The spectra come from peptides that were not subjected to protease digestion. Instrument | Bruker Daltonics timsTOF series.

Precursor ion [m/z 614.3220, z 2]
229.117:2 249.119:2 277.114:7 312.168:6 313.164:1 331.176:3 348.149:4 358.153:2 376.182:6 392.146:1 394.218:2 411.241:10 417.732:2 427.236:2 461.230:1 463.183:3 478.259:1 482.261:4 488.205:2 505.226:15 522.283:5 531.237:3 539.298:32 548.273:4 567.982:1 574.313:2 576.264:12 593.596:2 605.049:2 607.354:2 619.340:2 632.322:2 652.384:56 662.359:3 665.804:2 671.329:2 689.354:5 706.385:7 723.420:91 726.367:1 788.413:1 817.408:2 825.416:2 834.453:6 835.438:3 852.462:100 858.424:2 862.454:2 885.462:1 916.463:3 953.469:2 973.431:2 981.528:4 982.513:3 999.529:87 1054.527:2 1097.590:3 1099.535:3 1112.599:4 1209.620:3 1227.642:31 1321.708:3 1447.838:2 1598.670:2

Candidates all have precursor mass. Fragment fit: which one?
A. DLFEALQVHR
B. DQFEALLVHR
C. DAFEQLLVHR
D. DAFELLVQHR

A, namely DLFEALQVHR.

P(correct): 0.99
Annotation:
y2 312.17
y3 411.24
y4 539.30
y5 652.38
y6 723.42
y7 852.46
y8 999.53
y9 1112.60
b2 229.12
b3 376.18
b4 505.23
b5 576.26
b6 689.35
b7 817.41
b8 916.46
y3-NH3 394.22
y4-NH3 522.28
y6-NH3 706.39
y7-H2O 834.45
y7-NH3 835.44
y7-H2O^2+ 417.73
y8-H2O 981.53
y8-NH3 982.51
b6-H2O 671.33
a5 548.27
p 1227.64
int(FE-CO) 249.12
int(FE) 277.11
int(FEA) 348.15
int(LFEA) 461.23